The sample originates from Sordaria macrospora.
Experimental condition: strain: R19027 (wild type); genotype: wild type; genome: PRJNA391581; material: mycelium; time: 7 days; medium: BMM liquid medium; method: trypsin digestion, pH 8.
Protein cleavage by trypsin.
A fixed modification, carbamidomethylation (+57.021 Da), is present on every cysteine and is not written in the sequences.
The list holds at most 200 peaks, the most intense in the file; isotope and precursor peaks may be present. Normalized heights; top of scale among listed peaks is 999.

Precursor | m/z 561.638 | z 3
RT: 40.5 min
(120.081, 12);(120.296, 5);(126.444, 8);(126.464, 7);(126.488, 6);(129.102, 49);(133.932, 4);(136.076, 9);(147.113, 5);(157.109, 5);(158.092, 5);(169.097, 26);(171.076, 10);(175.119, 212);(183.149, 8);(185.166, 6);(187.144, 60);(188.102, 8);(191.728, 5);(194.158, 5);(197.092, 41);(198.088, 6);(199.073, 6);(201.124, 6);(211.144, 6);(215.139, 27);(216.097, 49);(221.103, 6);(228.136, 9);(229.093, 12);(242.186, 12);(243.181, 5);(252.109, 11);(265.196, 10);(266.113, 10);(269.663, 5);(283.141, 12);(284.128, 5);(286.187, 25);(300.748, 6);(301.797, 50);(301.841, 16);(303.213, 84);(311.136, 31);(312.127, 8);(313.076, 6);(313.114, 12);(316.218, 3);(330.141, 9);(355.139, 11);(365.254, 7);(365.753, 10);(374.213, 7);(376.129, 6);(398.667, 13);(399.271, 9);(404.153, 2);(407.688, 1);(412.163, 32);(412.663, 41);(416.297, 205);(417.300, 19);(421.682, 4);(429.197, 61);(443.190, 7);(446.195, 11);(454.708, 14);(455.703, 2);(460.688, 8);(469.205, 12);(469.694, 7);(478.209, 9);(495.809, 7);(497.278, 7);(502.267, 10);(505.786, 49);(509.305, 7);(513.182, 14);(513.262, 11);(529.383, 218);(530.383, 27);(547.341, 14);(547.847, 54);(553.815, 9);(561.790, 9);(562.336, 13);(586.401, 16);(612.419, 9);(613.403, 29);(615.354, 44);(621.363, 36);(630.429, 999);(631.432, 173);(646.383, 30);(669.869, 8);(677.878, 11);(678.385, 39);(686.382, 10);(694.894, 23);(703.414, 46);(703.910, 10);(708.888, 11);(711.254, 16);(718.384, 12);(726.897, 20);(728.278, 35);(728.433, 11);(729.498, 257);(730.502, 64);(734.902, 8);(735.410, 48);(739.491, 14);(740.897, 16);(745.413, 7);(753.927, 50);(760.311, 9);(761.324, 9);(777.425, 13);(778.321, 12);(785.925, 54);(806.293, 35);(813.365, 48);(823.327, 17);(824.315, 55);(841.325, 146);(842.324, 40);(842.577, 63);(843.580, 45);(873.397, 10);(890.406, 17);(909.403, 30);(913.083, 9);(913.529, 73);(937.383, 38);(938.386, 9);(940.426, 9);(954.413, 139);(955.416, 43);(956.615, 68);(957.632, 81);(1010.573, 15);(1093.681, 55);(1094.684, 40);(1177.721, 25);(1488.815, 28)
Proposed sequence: [Acetyl]-ATNNM[Oxidation]HNLVTLIKR
Chance of being right: 99%
Close rivals: none found
Molecular formula: C71H123N23O22S
Calculated monoisotopic mass: 1681.8934 Da
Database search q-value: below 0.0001
Measured neutral mass: 1681.892 Da
Peaks accounted for: 175.119: y1; 303.213: y2; 416.297: y3; 529.383: y4; 265.196: y4++; 630.429: y5; 729.498: y6; 365.254: y6++; 842.577: y7; 956.615: y8; 1093.681: y9; 547.341: y9++; 677.878: y11++; 734.902: y12++; 443.190: b4; 841.325: b7; 954.413: b8; 157.109: y1-H2O; 158.092: y1-NH3; 286.187: y2-NH3; 399.271: y3-NH3; 612.419: y5-H2O; 613.403: y5-NH3; 197.092: b2-H2O; 311.136: b3-H2O; 355.139: b6-H2O++; 412.163: b7-H2O++; 890.406: b8-CH4SO; 937.383: b8-NH3; 187.144: internal-TL-CO; 188.102: internal-TN-CO; 198.088: internal-TN-H2O; 201.124: internal-VT; 215.139: internal-TL; 216.097: internal-TN; 228.136: internal-NL; 229.093: internal-NN; 242.186: internal-IK; 252.109: internal-HN; 312.127: internal-TNN-H2O; 330.141: internal-TNN; 376.129: internal-NNM[Oxidation]; 417.300: y3 isotope; 530.383: y4 isotope; 631.432: y5 isotope; 730.502: y6 isotope; 842.324: b7 isotope; 843.580: y7 isotope; 938.386: b8-NH3 isotope; 955.416: b8 isotope; 1094.684: y9 isotope